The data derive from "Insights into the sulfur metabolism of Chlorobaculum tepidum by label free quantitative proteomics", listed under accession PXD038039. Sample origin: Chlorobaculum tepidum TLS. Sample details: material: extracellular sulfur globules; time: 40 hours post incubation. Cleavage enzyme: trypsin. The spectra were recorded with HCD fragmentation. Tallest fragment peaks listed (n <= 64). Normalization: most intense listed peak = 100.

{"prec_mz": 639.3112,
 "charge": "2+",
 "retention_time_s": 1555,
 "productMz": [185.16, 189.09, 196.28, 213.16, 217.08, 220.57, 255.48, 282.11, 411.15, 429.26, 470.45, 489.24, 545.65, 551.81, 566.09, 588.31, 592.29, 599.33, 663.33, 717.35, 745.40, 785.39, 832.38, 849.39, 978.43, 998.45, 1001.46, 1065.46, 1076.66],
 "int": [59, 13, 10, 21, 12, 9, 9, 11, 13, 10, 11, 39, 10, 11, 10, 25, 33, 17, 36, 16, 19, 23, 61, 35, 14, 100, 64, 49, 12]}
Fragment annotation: 592.29 = y6, 663.33 = y7, 849.39 = y9, 978.43 = y10, 1065.46 = y11, 213.16 = b2, 599.33 = y7-CH4SO, 785.39 = y9-CH4SO, 1001.46 = y11-CH4SO, 185.16 = a2
Candidate: LVSEGEAGGGM(ox)VR
How sure: 0.90
Also possible: none in contention
Formula: C51H88N16O20S
Precursor mass error: -0.2 ppm
Intensity explained: 47%
Backbone bonds with an ion: 5 of 12
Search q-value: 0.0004
Order taken from the database: L1-V2, G5-E6, G8-R13